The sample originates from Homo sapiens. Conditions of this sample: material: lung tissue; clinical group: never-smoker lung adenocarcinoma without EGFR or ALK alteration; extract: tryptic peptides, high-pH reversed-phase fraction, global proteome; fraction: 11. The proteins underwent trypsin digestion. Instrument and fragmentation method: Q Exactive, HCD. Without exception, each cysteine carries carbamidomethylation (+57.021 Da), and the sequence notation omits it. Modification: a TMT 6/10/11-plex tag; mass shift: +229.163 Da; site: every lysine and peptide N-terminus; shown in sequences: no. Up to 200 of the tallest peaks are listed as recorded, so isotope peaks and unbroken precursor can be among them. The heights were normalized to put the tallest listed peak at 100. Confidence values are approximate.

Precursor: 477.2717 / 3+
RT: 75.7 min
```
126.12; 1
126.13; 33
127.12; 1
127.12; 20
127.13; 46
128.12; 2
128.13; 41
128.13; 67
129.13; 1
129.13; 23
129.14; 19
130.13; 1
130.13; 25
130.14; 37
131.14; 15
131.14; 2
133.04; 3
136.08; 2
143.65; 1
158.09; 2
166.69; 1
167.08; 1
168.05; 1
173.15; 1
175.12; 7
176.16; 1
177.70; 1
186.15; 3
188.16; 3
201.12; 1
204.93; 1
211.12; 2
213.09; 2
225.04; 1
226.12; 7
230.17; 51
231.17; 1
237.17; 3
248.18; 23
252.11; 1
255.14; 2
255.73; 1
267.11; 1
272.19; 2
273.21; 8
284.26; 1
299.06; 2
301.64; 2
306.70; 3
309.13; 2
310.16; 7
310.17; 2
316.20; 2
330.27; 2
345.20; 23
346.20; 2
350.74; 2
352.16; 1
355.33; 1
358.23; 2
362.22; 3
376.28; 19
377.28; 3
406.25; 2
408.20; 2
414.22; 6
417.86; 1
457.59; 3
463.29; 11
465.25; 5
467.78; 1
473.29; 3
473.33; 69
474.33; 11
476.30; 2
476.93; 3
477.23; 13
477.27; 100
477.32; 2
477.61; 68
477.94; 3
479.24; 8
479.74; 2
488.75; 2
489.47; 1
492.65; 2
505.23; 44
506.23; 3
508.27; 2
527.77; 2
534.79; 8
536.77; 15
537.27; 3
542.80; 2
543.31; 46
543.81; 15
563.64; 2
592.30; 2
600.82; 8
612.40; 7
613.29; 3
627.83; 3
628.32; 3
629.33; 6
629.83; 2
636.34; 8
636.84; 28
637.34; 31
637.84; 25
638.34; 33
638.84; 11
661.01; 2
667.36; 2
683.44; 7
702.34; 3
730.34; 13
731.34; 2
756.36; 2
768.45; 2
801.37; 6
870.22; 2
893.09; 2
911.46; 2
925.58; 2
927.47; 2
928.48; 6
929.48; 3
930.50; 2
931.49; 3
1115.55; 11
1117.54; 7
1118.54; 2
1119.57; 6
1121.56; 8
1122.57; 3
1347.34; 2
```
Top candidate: DCPQARPK
P(correct): 99%
Elemental formula: C55[13C]8H106N16[15N]2O17S
Calculated monoisotopic mass: 1428.7913 Da
Error: +1.4 ppm
Bonds covered: 6 of 7
Protein's organism: Homo sapiens
Observed mass: 1428.793 Da
Assignments: y1 376.28, y2 473.33, y2(2+) 237.17, y4(2+) 350.74, y6 925.58, y6(2+) 463.29, y7(2+) 543.31, b1 345.20, b2 505.23, b4 730.34, b5 801.37, b6(2+) 479.24, b7(2+) 527.77, y3-NH3 612.40, y3-NH3(2+) 306.70, y4-NH3 683.44, y5-NH3(2+) 406.25, y7-NH3(2+) 534.79, a4 702.34, precursor(3+) 477.27, int PQ 226.12, immonium C(cam) 133.04, cleaved tag 230.17, reporter 126.12, reporter 126.13, reporter 127.12, reporter 127.12, reporter 127.13, reporter 128.12, reporter 128.13, reporter 128.13, reporter 129.13, reporter 129.13, reporter 129.14, reporter 130.13, reporter 130.13, reporter 130.14, reporter 131.14, reporter 131.14, cleaved tag iso1 231.17, b1 iso1 346.20, y1 iso1 377.28, y2 iso1 474.33, precursor(3+) iso1 477.61, precursor(3+) iso2 477.94, b6(2+) iso1 479.74, b2 iso1 506.23, y7(2+) iso1 543.81, b4 iso1 731.34